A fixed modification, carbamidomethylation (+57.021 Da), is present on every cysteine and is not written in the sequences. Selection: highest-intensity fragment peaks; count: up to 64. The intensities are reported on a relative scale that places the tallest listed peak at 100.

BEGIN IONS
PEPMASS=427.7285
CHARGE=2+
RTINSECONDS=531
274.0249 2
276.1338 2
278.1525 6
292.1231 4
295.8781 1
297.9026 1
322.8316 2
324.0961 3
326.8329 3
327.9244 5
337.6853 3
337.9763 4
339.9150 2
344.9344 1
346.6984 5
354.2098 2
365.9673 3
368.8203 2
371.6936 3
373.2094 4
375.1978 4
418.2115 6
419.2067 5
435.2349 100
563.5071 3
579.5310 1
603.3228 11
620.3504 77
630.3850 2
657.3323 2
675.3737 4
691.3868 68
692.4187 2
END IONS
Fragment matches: 435.2349 y3 | 620.3504 y5 | 691.3868 y6 | 418.2115 y3-NH3 | 603.3228 y5-NH3 | 337.6853 y6-NH3++
What it could be:
* YAGKPYR (0.90)
Modifications: none
Molecular formula: C40H59N11O10
Theoretical neutral mass: 853.4446 Da
Cleavages seen: 3 of 6
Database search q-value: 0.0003
Protein: Dioxygenase (CCNA_00815, A0A0H3C6L9)
Residues: 370-376
Protein's organism: Caulobacter vibrioides
Observed mass: 853.442 Da

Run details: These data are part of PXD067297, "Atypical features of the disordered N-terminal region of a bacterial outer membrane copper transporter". The sample was sourced from Caulobacter vibrioides NA1000. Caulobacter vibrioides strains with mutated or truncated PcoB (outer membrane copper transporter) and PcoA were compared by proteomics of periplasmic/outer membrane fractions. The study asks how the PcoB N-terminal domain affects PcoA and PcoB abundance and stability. Conditions of this sample: strain: NA1000; medium: PYE. Cleavage enzyme: trypsin. These spectra were measured on timsTOF Pro.